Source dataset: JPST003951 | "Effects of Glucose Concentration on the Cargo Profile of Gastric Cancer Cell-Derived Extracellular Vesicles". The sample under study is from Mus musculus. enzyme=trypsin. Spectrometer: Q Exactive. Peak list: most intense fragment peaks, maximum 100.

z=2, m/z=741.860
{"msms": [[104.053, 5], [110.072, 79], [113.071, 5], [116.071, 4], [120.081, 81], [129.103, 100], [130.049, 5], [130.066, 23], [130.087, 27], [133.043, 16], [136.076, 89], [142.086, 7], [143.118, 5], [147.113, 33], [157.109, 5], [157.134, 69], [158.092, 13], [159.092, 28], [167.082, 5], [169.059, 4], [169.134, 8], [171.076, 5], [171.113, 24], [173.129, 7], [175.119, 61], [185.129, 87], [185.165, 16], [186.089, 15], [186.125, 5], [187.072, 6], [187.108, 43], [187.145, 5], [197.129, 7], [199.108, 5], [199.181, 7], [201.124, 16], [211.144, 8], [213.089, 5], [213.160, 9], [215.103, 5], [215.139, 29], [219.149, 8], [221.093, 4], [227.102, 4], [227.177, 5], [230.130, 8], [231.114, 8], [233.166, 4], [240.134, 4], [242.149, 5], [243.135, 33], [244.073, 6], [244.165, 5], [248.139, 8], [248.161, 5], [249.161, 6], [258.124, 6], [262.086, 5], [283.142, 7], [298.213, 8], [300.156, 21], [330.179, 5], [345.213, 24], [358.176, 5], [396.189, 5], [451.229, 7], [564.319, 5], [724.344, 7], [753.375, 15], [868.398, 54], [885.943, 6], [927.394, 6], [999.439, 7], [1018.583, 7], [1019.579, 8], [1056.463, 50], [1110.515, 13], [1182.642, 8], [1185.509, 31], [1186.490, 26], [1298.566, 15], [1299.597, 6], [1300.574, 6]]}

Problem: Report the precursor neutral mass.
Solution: It is 1481.705 Da, since (m/z − 1.00728) × 2 gives that value.

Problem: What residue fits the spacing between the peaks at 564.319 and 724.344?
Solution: The distance between the peaks is 160.025, which fits the residue mass of cysteine (C) with carbamidomethylation, 160.031.

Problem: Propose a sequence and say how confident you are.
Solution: ALLEGMGSC[+57.0215]LFER, 99%

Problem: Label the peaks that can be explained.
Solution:
175.119 y1
451.229 y3
564.319 y4
724.344 y5
868.398 y7
999.439 y8
1056.463 y9
1185.509 y10
185.129 b2
298.213 b3
157.109 y1-18
158.092 y1-17
157.134 a2
300.156 int. LEG
104.053 immonium M
120.081 immonium F
133.043 immonium C(cam)

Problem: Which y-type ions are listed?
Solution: y1, y3, y4, y5, y7, y8, y9 and y10.

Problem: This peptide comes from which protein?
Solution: Disintegrin and metalloproteinase domain-containing protein 15 (Adam15, O88839), residues 402 to 414.